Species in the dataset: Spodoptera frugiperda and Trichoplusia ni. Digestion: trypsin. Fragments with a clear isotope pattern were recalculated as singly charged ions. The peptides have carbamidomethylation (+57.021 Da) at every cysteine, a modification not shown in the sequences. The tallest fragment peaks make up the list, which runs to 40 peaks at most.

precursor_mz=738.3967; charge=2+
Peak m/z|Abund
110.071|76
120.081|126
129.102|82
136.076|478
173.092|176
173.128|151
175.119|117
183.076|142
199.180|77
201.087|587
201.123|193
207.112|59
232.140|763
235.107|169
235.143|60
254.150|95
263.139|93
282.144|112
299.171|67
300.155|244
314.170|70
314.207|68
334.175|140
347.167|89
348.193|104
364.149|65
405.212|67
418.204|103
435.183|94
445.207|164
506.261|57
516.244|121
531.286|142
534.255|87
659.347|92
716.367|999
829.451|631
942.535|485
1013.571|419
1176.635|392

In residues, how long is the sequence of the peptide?
Its length is 14 residues.

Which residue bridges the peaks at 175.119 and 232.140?
Peak-to-peak difference 57.021; matches glycine (G), residue mass 57.021.

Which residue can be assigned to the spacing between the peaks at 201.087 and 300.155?
Gap of 99.068 observed, consistent with residue mass 99.068 for valine (V).

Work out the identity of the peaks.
[(175.119, "y1"), (232.140, "y2"), (347.167, "y3"), (418.204, "y4"), (531.286, "y5"), (659.347, "y6"), (716.367, "y7"), (829.451, "y8"), (942.535, "y9"), (1013.571, "y10"), (1176.635, "y11"), (201.087, "b2"), (300.155, "b3"), (534.255, "b5"), (183.076, "b2-H2O"), (282.144, "b3-H2O"), (445.207, "b4-H2O"), (516.244, "b5-H2O"), (173.092, "a2"), (506.261, "a5"), (207.112, "int(YA-CO)"), (235.107, "int(YA)"), (235.143, "int(VY-CO)"), (263.139, "int(VY)"), (299.171, "int(LGQ)"), (334.175, "int(AVY)"), (348.193, "int(YAL)"), (405.212, "int(AVYA)"), (136.076, "imm(Y)")]

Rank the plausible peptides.
EAVYALLGQLADGR (firm, 99%)